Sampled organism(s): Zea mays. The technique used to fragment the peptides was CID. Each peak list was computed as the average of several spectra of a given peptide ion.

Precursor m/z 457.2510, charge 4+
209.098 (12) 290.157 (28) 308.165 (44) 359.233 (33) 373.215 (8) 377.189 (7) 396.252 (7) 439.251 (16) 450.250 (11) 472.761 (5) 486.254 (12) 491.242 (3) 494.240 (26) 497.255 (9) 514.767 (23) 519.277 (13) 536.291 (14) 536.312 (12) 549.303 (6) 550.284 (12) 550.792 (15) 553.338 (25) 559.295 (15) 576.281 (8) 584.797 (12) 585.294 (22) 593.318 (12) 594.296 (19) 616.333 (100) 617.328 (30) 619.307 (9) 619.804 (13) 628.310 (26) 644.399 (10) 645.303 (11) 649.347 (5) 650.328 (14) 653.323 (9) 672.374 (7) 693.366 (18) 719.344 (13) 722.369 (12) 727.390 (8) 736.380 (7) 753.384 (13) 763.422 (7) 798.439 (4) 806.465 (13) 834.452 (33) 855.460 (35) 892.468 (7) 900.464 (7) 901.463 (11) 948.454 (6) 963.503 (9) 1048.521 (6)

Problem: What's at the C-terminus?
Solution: That is arginine (R).

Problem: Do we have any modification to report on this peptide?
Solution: Negative.

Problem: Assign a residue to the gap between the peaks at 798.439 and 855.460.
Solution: Measured gap 57.021 versus residue mass 57.021: a match to glycine (G).

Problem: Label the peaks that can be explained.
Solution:
- y3 +LAR, 359.233
- y5 +PP, 553.338
- y7 +SS, 727.390
- y8 +A, 798.439
- y9 +G, 855.460
- y13^2, 617.328
- b2 +HA, 209.098
- b3 +V, 308.165
- b4 +W, 494.240
- b5 +V, 593.318
- b6 +G, 650.328
- b8 +AL, 834.452
- b9^2 +H, 486.254
- b10^2 +G, 514.767
- b11^2 +A, 550.284
- y4-NH3, 439.251
- y5-NH3, 536.312
- b3-H2O, 290.157
- b12-H2O^2, 584.797
- b13-H2O^2, 628.310
- b11^2 13C, 550.792

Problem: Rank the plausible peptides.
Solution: HAVWVGALHGASSPPLAR, probability 0.99